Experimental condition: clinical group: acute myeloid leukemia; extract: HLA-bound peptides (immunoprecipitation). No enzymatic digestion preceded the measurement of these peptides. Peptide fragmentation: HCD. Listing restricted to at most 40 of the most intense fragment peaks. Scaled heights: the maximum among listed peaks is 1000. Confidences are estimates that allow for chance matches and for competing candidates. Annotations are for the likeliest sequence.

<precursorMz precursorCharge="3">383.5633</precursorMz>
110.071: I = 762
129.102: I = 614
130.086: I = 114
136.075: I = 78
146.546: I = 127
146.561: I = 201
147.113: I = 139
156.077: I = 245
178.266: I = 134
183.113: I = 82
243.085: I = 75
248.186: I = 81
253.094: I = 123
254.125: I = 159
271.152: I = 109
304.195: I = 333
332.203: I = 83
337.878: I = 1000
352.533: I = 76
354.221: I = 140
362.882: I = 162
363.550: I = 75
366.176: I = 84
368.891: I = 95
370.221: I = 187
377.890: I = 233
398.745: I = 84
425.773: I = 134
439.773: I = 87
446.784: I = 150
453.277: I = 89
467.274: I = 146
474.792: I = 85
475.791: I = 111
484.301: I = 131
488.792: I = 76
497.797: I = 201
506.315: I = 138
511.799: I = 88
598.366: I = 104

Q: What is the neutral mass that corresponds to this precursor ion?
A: Neutral mass = 3 × (m/z − 1.00728) = 1147.668 Da.

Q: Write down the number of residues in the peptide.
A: 9 amino acid residues.

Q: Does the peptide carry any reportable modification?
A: None.

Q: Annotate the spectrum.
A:
* 156.077 = y1+ +H
* 439.773 = y7++
* 271.152 = b2+ +NR
* 370.221 = b3+ +V
* 467.274 = b4+ +P
* 446.784 = b7++ +LRR
* 254.125 = b2-NH3+
* 488.792 = b8-NH3++
* 377.890 = p-NH3+++
* 110.071 = H immonium

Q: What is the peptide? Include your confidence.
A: NRVPLRRTH
Conf.: confident

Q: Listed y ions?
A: y1 and y7.